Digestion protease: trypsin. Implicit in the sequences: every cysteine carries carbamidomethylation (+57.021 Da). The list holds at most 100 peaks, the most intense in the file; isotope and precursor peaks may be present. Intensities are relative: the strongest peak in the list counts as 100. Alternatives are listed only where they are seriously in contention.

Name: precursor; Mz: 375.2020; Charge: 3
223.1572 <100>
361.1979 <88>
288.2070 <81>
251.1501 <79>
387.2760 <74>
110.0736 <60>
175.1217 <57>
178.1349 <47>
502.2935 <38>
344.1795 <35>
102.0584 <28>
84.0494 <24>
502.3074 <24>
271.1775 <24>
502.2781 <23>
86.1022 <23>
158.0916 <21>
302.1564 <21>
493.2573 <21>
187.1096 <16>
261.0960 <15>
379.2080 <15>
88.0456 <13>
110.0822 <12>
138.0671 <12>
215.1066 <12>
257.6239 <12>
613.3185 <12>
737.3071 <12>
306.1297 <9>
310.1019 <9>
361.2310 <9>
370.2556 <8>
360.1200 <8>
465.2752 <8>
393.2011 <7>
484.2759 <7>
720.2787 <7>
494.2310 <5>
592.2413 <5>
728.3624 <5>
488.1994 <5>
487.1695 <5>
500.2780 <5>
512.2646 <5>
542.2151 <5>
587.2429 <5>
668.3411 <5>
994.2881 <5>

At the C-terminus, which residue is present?
Arginine, R.

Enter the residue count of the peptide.
Length: 9 residues.

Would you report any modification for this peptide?
No, none.

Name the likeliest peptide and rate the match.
{"HIQNEDVLR": "99%"}

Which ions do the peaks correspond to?
110.0736: immonium H, 158.0916: y1-NH3, 175.1217: y1, 223.1572: a2, 251.1501: b2, 271.1775: y2-NH3, 288.2070: y2, 361.1979: b3-H2O, 379.2080: b3, 387.2760: y3, 493.2573: b4, 502.2935: y4, 613.3185: y5-H2O, 728.3624: y6-NH3, 737.3071: b6

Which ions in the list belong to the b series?
b2, b3, b4 and b6.

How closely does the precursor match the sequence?
theoretical_mz=375.2000; error=+5.3 ppm.

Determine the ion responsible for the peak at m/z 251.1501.
m/z: 251.1501 | Ion: b2 | Description: the first 2 residues (HI), charge 1+

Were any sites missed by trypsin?
Count: 0.